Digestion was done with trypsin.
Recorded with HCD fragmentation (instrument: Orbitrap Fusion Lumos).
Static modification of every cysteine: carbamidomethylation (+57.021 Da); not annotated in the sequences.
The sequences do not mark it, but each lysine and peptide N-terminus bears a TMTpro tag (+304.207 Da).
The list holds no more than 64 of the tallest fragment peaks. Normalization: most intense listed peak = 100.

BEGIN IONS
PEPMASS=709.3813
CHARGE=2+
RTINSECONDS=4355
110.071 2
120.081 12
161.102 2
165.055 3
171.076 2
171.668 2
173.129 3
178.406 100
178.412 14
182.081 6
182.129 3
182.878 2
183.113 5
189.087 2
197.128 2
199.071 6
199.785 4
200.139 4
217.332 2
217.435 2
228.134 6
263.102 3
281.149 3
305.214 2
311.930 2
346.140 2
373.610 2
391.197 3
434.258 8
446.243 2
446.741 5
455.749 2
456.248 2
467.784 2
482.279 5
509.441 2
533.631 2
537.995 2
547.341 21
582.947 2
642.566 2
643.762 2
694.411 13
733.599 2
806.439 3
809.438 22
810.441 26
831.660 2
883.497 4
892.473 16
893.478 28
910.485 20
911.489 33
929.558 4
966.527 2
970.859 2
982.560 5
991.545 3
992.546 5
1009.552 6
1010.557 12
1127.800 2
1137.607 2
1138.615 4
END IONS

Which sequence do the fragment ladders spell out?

The precursor at m/z 709.3813, charge 2+, has a neutral mass of 1416.748 Da.

Reading from the N-terminal end, the b series starts at a proton (1.007):
b1 434.258: +433.251 = E with the terminal +304.21
b2 547.341: +113.083 = L/I
b3 694.411: +147.070 = F
b4 809.438: +115.027 = D
b5 910.485: +101.047 = T
b6 1009.552: +99.067 = V
b7 1137.607: +128.055 = Q
What is left from the last b ion to MH+ less water: 262.14 = a gap that could be V + Y

From these steps alone: ELFDTVQ{262.14}. L is written for L/I.

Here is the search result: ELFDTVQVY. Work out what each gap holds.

- VY: calculated 262.132, observed 262.14
The peptide's calculated mass is 1416.746 Da.

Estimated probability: 99%
Peak annotations: 120.08 immonium F, 182.08 y1, 281.15 y2, 305.21 intact tag, 391.20 y3-H2O, 434.26 b1, 547.34 b2, 694.41 b3, 809.44 b4, 892.47 b5-H2O, 910.49 b5, 991.55 b6-H2O, 1009.55 b6, 1137.61 b7